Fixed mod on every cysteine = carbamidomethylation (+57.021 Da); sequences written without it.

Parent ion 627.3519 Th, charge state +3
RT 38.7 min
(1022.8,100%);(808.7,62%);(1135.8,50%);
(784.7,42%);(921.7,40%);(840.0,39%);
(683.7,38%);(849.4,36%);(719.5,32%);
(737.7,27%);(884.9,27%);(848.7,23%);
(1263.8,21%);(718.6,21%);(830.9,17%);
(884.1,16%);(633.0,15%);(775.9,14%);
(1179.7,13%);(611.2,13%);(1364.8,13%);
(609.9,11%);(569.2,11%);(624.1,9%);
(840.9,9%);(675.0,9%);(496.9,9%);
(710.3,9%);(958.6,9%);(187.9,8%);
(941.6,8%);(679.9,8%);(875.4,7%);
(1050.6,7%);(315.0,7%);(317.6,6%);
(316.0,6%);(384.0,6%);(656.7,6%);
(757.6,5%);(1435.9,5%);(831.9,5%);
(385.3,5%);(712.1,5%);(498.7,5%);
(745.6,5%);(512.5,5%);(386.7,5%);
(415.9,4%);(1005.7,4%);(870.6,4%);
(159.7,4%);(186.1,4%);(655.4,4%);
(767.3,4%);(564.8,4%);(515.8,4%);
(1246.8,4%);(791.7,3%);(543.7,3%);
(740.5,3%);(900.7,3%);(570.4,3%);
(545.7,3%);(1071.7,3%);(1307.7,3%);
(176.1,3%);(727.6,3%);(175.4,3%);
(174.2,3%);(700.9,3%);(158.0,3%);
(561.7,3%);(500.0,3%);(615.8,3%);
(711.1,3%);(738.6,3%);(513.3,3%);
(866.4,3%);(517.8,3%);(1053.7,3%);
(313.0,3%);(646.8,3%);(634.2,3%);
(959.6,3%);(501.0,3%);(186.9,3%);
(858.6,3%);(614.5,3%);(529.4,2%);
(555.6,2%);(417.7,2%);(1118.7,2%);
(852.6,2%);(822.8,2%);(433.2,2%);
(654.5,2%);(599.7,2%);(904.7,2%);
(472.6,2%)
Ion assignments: 175.4 y1, 718.6 y13(2+), 719.5 y6-18, 737.7 y6, 738.6 y6 13C, 745.6 b7, 808.7 y7, 848.7 y15(2+), 858.6 b8, 884.1 y16(2+), 921.7 y8, 1022.8 y9, 1135.8 y10, 1263.8 y11, 1364.8 y12, 1435.9 y13
Candidate sequences:
* LAEMATQITLAQLLAHR: 98%
PTMs: none; Theoretical neutral mass: 1879.0350 Da; Precursor mass error: -0.6 ppm; Matched intensity: 42%

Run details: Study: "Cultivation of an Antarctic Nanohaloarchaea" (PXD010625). The sample: run type: fraction series; organism: Candidatus Nanohaloarchaeum antarcticus with Halorubrum lacusprofundi (enrichment co-culture); material: cells (whole cell protein extract); extract: SDS-PAGE gel slice, in-gel trypsin digest; fraction: gel slice below 52 kDa. Protein cleavage by trypsin. The experiment used Orbitrap Fusion Lumos as its mass spectrometer. Low-resolution MS/MS; allow 0.5 m/z on fragment masses.